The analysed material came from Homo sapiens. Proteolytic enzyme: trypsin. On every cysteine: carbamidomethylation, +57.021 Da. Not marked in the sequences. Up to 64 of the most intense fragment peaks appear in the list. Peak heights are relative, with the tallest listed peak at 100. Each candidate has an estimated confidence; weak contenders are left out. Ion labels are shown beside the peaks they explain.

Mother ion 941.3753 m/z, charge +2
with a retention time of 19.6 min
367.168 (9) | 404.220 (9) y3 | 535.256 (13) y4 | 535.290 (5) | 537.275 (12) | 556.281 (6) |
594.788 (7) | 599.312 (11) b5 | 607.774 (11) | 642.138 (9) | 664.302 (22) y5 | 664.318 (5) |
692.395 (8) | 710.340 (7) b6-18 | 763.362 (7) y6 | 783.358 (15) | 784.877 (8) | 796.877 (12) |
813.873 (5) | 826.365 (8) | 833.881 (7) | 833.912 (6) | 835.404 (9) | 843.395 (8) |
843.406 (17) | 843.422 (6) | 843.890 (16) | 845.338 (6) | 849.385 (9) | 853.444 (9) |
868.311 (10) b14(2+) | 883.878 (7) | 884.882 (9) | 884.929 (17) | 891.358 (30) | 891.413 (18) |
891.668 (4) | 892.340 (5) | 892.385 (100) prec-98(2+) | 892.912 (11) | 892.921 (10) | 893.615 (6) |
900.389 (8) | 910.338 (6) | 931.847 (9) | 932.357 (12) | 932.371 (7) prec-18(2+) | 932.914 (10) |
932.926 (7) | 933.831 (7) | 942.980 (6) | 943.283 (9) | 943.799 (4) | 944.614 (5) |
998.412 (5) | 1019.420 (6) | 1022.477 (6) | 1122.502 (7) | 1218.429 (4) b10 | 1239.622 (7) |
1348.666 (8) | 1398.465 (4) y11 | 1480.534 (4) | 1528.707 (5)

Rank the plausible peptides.
RVVEDEGS[Phospho]S[Phospho]VEMEQK (prob. 99%)

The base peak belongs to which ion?
Peak at m/z 892.385, assigned prec-98(2+): the whole peptide after loss of phosphoric acid.

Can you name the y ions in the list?
y3, y4, y5, y6 and y11.